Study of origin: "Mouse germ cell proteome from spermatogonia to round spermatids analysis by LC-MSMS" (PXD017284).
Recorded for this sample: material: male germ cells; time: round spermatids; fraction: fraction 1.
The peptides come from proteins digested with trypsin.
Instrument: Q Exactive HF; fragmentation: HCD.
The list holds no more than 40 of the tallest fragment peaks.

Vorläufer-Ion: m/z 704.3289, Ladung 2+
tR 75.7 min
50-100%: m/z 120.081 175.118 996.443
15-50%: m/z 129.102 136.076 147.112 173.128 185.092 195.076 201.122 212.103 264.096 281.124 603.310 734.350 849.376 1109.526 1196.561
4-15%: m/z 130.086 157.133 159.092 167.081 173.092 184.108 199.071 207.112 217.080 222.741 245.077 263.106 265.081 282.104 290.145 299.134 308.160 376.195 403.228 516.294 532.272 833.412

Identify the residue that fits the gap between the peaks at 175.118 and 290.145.
The spacing of 115.027 matches aspartate (D), whose residue mass is 115.027.

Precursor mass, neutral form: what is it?
With 1.00728 as the proton mass, (m/z − 1.00728) × 2 = 1406.643 Da.

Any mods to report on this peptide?
No modification to report.

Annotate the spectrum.
175.118,y1 +R
290.145,y2 +D
403.228,y3 +L
532.272,y4 +E
603.310,y5 +A
734.350,y6 +M
849.376,y7 +D
996.443,y8 +F
1109.526,y9 +I
1196.561,y10 +S
212.103,b2 +NP
299.134,b3 +S
195.076,b2-17
281.124,b3-18
184.108,a2
167.081,int PS-18
173.128,int SI-28
185.092,int PS
201.122,int SI
120.081,imm F

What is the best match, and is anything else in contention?
NPSIFDMAELDR 0.99